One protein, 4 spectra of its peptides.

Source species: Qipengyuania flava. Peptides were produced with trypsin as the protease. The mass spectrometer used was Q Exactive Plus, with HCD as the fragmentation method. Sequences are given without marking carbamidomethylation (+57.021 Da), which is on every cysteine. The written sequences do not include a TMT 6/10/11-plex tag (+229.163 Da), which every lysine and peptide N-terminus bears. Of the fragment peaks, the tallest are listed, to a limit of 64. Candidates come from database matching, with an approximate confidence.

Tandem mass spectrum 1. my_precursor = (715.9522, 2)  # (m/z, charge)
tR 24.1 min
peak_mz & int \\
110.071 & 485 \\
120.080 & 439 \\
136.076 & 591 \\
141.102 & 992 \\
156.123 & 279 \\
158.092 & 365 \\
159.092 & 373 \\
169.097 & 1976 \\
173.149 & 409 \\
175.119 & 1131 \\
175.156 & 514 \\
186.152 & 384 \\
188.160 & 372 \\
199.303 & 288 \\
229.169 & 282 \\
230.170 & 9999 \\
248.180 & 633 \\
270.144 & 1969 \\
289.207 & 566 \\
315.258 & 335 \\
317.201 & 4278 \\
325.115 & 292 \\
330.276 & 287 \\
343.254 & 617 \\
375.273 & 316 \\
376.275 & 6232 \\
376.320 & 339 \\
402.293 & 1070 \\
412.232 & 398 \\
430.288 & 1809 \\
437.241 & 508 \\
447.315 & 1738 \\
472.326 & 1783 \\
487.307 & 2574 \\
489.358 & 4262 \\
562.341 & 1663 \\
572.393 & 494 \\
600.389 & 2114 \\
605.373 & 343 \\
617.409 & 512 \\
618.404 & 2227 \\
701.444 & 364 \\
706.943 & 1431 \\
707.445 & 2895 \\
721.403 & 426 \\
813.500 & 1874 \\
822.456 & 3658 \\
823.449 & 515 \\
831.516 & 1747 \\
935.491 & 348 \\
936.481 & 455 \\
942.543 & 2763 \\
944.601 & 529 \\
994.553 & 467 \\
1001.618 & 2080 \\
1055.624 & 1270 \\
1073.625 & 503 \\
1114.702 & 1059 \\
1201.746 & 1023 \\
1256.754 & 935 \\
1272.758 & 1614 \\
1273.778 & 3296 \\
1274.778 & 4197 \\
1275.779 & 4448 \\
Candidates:
- SLGLNVELK | near certain
Marked peaks:
230.17	intact tag
376.28	y1
317.20	b1
489.36	y2
707.45	precursor-NH3(2+)
942.54	b7
487.31	b3
618.40	y3
600.39	b4
1001.62	y7
813.50	b6
430.29	b2
472.33	y2-NH3
831.52	y5
706.94	precursor-H2O(2+)
1055.62	b8
402.29	a2
1114.70	y8
289.21	a1
944.60	y6
572.39	a4

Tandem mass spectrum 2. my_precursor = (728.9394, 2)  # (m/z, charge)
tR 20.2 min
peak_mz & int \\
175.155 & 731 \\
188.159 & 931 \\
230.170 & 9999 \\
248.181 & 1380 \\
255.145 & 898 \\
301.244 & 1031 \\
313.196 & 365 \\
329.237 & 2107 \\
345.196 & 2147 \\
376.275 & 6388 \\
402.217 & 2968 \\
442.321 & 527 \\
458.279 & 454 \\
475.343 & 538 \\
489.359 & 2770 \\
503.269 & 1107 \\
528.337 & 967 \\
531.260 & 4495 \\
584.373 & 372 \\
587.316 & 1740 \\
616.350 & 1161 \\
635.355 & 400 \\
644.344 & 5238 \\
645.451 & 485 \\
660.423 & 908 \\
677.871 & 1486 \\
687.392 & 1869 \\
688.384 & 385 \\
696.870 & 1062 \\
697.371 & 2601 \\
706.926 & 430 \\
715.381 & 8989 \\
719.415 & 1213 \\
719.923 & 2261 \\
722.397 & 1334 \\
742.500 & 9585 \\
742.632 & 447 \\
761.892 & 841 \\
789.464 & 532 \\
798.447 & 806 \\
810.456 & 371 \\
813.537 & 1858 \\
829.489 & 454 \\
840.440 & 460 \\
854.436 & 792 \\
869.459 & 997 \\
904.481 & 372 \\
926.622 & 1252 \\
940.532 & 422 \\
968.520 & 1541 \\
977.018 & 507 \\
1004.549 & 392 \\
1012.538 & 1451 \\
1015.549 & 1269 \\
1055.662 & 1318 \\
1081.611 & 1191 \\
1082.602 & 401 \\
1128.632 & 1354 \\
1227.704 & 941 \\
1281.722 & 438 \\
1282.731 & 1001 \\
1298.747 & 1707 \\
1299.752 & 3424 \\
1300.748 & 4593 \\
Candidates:
- GDELAPGVLK | near certain
Marked peaks:
230.17	intact tag
742.50	y5
715.38	b5
376.28	y1
644.34	b4
531.26	b3
402.22	b2
489.36	y2
697.37	b5-H2O
813.54	y6
968.52	b8
1055.66	y8
926.62	y7
1081.61	b9
616.35	a4
503.27	a3
869.46	b7
528.34	y8(2+)
645.45	y4
940.53	a8

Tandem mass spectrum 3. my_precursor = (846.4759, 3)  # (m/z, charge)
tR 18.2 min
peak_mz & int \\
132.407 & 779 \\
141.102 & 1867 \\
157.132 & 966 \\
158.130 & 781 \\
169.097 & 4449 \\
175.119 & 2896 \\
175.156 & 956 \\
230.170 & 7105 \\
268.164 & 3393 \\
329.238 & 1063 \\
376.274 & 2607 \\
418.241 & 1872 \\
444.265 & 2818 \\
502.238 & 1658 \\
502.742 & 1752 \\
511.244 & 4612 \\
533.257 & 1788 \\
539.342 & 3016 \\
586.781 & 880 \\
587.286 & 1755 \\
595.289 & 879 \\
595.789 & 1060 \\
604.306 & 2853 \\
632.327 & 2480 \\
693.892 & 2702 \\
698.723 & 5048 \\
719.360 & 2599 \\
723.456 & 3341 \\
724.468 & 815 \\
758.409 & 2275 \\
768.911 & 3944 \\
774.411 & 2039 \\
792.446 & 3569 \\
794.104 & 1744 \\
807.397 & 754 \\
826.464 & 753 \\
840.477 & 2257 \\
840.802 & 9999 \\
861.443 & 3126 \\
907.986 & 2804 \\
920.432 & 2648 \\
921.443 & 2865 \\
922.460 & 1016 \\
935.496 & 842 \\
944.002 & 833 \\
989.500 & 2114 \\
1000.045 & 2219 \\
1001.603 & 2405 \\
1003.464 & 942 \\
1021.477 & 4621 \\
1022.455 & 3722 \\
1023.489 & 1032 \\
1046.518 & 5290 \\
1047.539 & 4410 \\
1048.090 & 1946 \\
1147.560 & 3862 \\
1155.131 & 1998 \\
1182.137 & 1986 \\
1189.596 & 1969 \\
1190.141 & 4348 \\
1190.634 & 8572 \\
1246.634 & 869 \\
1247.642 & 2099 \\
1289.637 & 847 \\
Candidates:
- VDKAENRDEGLEAIYK | near certain
Marked peaks:
840.80	precursor-NH3(3+)
230.17	intact tag
698.72	y14(3+)
768.91	y11(2+)
723.46	y4
539.34	y2
444.27	b2
907.99	b12(2+)
693.89	b8(2+)
376.27	y1
1001.60	b5
758.41	b9(2+)
840.48	precursor-H2O(3+)
1000.05	b14(2+)
418.24	y5-NH3(2+)
329.24	b1

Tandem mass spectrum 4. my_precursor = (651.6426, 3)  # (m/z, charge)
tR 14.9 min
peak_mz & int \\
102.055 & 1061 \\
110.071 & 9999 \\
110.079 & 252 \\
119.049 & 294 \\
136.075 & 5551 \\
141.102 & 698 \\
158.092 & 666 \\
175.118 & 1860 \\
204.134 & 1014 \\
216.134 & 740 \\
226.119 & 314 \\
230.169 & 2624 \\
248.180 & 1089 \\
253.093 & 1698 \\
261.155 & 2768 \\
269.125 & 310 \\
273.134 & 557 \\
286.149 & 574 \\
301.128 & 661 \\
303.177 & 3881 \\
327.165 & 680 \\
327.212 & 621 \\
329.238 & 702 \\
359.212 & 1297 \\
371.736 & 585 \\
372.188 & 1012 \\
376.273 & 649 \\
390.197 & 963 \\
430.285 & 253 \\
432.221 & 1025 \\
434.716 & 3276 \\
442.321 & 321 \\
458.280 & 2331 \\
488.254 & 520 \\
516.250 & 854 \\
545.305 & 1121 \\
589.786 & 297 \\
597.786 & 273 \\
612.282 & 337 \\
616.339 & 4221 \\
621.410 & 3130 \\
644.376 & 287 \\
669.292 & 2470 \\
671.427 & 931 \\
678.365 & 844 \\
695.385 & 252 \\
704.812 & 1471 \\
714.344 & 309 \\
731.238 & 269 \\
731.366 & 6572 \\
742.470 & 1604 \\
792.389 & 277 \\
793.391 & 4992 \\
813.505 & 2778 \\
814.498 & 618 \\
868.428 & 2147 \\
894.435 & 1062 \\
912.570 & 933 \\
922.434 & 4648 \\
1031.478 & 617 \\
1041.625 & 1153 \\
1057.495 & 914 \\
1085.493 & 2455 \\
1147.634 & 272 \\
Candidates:
- EVYGDEYHDAIEQR | near certain
Marked peaks:
110.07	imm H
731.37	y6
136.08	imm Y
793.39	b5
922.43	b6
616.34	y5
303.18	y2
434.72	y7(2+)
230.17	intact tag
669.29	b9(2+)
1085.49	b7
458.28	b2
868.43	y7
175.12	y1
253.09	int. HD
704.81	b10(2+)
359.21	b1
545.31	y4
894.44	a6
102.06	imm E
432.22	y3
1057.50	a7
516.25	y8(2+)
678.37	b4
158.09	y1-NH3
301.13	int. YH
1031.48	y8
286.15	y2-NH3
273.13	int. YH-CO
714.34	y6-NH3
430.29	a2

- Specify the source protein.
  DNA-directed RNA polymerase subunit beta (rpoB, A0A5P6N7W0).

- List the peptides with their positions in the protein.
  VDKAENRDEGLEAIYK (376-391), GDELAPGVLK (1074-1083), EVYGDEYHDAIEQR (1196-1209), SLGLNVELK (1377-1385).

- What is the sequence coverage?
  A total of 49 of 1401 residues (3%).